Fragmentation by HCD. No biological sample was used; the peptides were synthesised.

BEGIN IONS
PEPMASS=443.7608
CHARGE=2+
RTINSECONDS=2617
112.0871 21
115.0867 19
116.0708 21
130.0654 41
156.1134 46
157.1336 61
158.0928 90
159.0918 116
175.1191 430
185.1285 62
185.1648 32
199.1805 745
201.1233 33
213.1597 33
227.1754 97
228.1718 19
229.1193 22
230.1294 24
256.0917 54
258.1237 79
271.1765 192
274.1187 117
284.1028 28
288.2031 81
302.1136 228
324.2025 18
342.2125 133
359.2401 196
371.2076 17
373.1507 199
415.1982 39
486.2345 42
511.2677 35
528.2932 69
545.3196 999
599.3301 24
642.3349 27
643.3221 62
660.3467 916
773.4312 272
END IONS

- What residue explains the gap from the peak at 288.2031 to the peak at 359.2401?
  Difference 71.0370, in line with alanine (A) (residue mass 71.0371).

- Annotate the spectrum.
  m/z 545.3196: y(4)
m/z 660.3467: y(5)
m/z 199.1805: a(2)
m/z 175.1191: y(1)
m/z 773.4312: y(6)
m/z 302.1136: internal-DW
m/z 373.1507: internal-DWA
m/z 359.2401: y(3)
m/z 271.1765: y(2)-NH3
m/z 342.2125: y(3)-NH3
m/z 274.1187: internal-DW-CO
m/z 159.0918: Imm-W
m/z 227.1754: b(2)
m/z 158.0928: y(1)-NH3
m/z 288.2031: y(2)
m/z 258.1237: internal-WA
m/z 528.2932: y(4)-NH3
m/z 643.3221: y(5)-NH3
m/z 185.1285: internal-AL
m/z 157.1336: internal-AL-CO
m/z 486.2345: internal-LDWA
m/z 415.1982: internal-LDW
m/z 201.1233: internal-LD-CO
m/z 642.3349: y(5)-H2O
m/z 230.1294: internal-WA-CO
m/z 229.1193: internal-LD
m/z 112.0871: Imm-R-NH3
m/z 371.2076: internal-WAL

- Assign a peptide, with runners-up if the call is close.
  LLDWALR
Confidence: 0.99
Other candidates: none close

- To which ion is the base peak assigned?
  The signal at m/z 545.3196 corresponds to y(4), namely the last 4 residues (WALR), charge 1+.

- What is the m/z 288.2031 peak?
  m/z: 288.2031 | Ion: y(2) | Description: the last 2 residues (LR), charge 1+